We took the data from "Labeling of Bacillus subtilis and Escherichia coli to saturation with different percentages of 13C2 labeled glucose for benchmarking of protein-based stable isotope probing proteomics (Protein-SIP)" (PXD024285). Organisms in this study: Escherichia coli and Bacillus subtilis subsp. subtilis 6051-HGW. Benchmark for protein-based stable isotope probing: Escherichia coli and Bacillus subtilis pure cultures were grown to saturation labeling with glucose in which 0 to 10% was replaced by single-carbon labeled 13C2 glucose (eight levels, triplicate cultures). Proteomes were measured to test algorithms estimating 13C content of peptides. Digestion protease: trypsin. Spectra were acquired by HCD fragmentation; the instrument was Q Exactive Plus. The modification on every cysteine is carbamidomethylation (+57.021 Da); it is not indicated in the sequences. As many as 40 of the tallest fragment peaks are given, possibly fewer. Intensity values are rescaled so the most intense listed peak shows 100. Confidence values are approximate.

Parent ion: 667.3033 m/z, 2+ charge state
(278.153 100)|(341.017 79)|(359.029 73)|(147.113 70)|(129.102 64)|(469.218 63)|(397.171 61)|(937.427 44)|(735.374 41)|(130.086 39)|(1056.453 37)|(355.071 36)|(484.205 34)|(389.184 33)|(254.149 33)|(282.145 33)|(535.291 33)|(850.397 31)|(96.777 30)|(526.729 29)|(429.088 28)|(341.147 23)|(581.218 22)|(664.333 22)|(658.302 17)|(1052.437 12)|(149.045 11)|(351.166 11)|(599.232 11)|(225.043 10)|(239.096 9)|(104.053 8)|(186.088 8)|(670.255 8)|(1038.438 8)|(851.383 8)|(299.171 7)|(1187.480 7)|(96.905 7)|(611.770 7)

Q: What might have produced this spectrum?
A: [-17.0265]-QGLDSDAEKEMK
Conf.: 0.99

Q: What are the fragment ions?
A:
* 104.053 = imm M
* 129.102 = y1-H2O
* 130.086 = y1-NH3
* 147.113 = y1
* 254.149 = a3
* 278.153 = y2
* 282.145 = b3
* 389.184 = y3-H2O
* 397.171 = b4
* 469.218 = y8++
* 484.205 = b5
* 526.729 = y9++
* 535.291 = y4
* 581.218 = b6-H2O
* 599.232 = b6
* 658.302 = prec-H2O++
* 664.333 = y5
* 735.374 = y6
* 850.397 = y7
* 937.427 = y8
* 1038.438 = b10-H2O
* 1056.453 = b10
* 1187.480 = b11